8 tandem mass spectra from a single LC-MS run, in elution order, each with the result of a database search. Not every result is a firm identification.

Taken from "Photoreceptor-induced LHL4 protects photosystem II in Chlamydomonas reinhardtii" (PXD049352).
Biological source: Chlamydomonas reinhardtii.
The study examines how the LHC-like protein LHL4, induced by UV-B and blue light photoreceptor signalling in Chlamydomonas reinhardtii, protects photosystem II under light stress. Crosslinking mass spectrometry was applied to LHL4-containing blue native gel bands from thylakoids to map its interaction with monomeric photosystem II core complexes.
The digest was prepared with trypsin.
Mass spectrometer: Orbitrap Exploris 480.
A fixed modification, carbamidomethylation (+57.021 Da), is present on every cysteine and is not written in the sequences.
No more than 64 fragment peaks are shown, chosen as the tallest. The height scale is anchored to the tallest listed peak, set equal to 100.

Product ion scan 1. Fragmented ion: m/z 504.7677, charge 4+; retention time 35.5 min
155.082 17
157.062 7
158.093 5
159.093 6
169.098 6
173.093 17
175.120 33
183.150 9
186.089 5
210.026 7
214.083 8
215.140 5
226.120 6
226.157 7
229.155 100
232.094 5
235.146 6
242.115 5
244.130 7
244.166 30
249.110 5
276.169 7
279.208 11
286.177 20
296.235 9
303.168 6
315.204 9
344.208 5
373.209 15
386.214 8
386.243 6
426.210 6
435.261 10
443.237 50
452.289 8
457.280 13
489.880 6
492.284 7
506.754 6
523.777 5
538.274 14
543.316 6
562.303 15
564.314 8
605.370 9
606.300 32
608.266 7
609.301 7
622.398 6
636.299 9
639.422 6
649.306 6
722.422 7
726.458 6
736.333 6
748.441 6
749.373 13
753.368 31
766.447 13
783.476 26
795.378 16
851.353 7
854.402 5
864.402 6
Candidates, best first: no peptide assigned
Observed mass: 2015.042 Da

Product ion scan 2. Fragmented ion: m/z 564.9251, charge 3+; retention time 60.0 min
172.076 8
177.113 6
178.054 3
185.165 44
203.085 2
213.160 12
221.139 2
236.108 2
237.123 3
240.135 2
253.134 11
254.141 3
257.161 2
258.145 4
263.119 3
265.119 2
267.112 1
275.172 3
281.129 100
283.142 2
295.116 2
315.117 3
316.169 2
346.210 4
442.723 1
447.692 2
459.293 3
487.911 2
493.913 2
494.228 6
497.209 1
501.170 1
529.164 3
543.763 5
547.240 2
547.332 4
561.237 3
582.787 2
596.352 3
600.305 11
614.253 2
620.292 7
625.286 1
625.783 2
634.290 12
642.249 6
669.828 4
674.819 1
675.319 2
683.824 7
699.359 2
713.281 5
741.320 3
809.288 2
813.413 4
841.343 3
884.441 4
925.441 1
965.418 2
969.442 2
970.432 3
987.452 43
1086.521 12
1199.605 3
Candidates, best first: unknown
Observed mass: 1691.753 Da

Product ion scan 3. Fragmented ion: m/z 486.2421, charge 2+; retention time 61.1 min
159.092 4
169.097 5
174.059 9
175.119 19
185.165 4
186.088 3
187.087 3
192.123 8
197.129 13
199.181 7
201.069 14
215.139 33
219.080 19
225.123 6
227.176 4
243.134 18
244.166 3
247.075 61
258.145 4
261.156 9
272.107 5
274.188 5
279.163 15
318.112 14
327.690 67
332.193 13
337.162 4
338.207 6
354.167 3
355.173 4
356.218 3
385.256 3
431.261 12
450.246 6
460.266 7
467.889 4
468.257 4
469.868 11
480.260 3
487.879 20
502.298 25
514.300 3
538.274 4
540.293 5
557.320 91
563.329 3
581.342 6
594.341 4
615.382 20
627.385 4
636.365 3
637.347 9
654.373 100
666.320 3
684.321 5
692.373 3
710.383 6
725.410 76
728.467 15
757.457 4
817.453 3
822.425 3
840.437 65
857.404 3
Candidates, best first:
  MDAPPWVR (confidence 99%)
Formula: C44H66N12O11S | Mass error: +0.2 ppm | Intensity explained: 62% | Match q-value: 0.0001 | Species: Chlamydomonas reinhardtii | Observed mass: 970.470 Da
Annotation: y_5 654.373 | y_4 557.320 | y_6 725.410 | y_5++ 327.690 | y_7 840.437 | b_2 247.075 | y_1 175.119 | a_2 219.080 | y_4++ 279.163 | b_3 318.112 | y_5-NH3 637.347 | y_3 460.266 | int(AP) 169.097 | y_4-NH3 540.293 | y_2 274.188 | imm(W) 159.092 | int(PPWV) 480.260 | y_7-H2O 822.425
Further peaks fit a co-eluting peptide: ELLLAVANK/2 at m/z 485.80, with b_2 243.134 | y_2 261.156 | y_3 332.193 | b_3 356.218 | y_4 431.261 | y_5 502.298 | y_6 615.382 | y_7 728.467

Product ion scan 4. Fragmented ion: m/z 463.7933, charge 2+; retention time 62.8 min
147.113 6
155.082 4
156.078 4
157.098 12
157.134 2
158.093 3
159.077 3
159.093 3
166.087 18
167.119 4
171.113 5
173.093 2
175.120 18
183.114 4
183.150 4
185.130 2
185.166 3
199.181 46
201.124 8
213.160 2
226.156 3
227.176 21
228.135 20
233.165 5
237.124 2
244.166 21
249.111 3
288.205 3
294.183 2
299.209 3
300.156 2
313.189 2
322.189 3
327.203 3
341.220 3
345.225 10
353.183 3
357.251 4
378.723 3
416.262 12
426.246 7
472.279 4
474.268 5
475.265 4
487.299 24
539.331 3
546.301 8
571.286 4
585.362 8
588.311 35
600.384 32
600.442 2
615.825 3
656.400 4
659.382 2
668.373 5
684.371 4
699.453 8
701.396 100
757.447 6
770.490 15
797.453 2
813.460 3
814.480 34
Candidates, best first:
  GVAVLAGALR (confidence 95%)
Formula: C41H75N13O11 | Mass error: +1.2 ppm | Intensity explained: 26% | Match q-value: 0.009 | Species: Chlamydomonas reinhardtii | Observed mass: 925.572 Da
Annotation: y_6 600.384 | y_5 487.299 | b_3 228.135 | y_1 175.120 | y_8 770.490 | y_4 416.262 | b_2 157.098 | y_7 699.453 | b_4 327.203 | int(VLAG) 341.220 | y_1-NH3 158.093 | a_4 299.209 | y_2 288.205 | int(LAGA) 313.189

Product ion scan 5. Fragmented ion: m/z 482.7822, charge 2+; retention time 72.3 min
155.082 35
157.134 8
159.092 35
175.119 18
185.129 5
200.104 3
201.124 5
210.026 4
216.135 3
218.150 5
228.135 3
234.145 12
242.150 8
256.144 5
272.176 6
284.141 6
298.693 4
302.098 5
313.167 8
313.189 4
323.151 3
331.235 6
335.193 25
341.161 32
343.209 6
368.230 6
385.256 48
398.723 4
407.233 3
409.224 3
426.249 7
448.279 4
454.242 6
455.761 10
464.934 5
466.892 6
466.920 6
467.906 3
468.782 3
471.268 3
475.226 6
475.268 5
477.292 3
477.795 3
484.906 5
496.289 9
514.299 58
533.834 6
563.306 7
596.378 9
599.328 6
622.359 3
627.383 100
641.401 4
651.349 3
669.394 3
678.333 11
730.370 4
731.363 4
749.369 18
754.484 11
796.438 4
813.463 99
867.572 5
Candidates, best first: unassigned
Observed mass: 963.550 Da

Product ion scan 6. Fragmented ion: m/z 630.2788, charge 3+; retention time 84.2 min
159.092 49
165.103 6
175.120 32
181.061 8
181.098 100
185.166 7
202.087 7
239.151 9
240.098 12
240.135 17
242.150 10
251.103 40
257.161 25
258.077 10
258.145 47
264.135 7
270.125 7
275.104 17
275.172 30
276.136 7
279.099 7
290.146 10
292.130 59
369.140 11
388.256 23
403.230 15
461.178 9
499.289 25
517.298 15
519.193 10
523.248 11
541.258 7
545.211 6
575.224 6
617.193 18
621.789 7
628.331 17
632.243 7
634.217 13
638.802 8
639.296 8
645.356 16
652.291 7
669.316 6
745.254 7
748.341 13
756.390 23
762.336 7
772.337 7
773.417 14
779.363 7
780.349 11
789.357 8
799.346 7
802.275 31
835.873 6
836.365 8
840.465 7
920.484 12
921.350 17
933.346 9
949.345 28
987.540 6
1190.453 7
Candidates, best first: not identified
Observed mass: 1887.815 Da

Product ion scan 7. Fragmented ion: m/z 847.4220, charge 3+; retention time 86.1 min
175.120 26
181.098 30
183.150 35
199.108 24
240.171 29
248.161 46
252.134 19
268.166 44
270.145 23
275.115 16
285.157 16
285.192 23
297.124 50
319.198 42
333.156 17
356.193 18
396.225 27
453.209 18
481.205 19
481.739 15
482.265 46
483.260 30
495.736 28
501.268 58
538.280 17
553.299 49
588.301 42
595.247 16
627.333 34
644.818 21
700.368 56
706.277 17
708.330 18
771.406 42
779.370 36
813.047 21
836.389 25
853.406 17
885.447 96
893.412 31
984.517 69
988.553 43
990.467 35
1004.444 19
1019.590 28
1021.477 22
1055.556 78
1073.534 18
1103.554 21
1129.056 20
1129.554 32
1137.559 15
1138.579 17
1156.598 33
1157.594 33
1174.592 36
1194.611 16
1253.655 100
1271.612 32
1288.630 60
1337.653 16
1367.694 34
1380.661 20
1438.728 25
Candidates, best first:
  GPIQNLDDHLSNPGVNNAFAFATK (confidence 90%)
Formula: C112H170N32O36 | Mass error: -0.5 ppm | Intensity explained: 14% | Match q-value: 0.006 | Species: Chlamydomonas reinhardtii | Observed mass: 2539.244 Da
Annotation: y_2 248.161 | b_3 268.166 | y_3 319.198 | b_9 990.467 | a_3 240.171 | b_9++ 495.736 | b_4 396.225 | b_10 1103.554 | b_8 853.406

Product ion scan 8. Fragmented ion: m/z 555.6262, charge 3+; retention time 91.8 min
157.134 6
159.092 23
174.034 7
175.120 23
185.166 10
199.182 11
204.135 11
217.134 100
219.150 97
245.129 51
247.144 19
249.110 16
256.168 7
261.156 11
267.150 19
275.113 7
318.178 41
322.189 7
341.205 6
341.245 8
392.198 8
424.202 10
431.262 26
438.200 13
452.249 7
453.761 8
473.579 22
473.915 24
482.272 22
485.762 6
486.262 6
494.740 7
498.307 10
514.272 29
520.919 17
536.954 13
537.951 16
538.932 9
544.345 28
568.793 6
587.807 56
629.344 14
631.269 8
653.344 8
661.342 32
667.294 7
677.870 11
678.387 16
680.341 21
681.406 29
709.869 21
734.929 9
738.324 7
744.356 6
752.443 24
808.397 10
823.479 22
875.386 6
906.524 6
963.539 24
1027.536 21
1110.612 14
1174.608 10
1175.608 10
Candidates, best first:
  FVPFFGM[Oxidation]AAHLIGGGK (confidence 99%)
Formula: C80H117N19O18S | Mass error: +1.4 ppm | Intensity explained: 70% | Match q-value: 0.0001 | Species: Chlamydomonas reinhardtii | Observed mass: 1663.857 Da
Annotation: int(PF-CO) 217.134 | a_2 219.150 | y_12++ 587.807 | int(PF) 245.129 | y_4 318.178 | y_13++ 661.342 | y_7 681.406 | y_11++ 514.272 | y_6 544.345 | y_5 431.262 | y_14+++ M+1 473.915 | y_11-CH4SO 963.539 | y_8 752.443 | y_14+++ 473.579 | y_11-CH4SO++ 482.272 | y_9 823.479 | y_14++ 709.869 | y_11 1027.536 | b_2 247.144 | y_13-CH4SO++ 629.344 | y_12-CH4SO 1110.612 | y_14-CH4SO++ 677.870 | y_2 204.135 | y_3 261.156 | y_12 M+1 1175.608 | y_12 1174.608 | int(PFF) 392.198 | y_10-CH4SO++ 453.761 | int(PFFGM[Oxidation]A) 667.294 | int(AHL) 322.189 | y_7++ 341.205 | y_10++ M+1 486.262 | y_10++ 485.762